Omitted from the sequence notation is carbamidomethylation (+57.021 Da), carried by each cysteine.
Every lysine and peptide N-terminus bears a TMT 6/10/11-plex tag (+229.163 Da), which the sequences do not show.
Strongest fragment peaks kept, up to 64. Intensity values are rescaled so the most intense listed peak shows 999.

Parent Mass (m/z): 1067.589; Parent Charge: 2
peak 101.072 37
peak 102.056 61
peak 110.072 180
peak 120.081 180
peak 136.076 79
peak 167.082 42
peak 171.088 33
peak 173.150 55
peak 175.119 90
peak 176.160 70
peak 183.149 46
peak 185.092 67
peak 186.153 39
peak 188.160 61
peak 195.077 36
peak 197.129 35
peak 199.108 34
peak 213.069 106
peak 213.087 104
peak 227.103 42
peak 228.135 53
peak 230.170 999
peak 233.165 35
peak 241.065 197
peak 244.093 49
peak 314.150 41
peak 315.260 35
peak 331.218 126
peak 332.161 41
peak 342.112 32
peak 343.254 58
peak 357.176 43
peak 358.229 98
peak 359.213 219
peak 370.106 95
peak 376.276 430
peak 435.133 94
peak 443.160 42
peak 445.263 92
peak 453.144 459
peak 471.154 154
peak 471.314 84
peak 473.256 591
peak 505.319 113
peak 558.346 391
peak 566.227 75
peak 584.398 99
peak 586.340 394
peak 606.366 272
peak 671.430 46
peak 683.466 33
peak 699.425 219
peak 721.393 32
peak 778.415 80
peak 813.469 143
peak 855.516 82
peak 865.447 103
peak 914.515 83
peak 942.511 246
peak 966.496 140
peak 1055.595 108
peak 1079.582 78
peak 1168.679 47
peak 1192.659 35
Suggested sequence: ENIINELLTSGDTEK - high, 99%
Mods: only the fixed ones | Explained intensity: 63% | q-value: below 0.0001 | Observed mass: 2133.163 Da | Order not shown by the fragments: none
Matched peaks: 230.170 whole tag, 473.256 b2, 376.276 y1, 586.340 b3, 558.346 a3, 606.366 y3, 942.511 b6, 359.213 b1, 699.425 b4, 813.469 b5, 966.496 y7, 331.218 a1, 505.319 y2, 1055.595 b7, 865.447 y6, 445.263 a2, 914.515 a6, 778.415 y5, 1079.582 y8, 102.056 E immonium, 228.135 internal-NI, 244.093 internal-NE, 1168.679 b8, 671.430 a4, 357.176 internal-INE, 1192.659 y9, 721.393 y4

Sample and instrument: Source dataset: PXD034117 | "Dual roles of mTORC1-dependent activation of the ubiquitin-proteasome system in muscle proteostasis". Source organism: Mus musculus. Conditions of this sample: material: skeletal muscle. Protease for the digest: trypsin. MS/MS acquired on Q Exactive HF.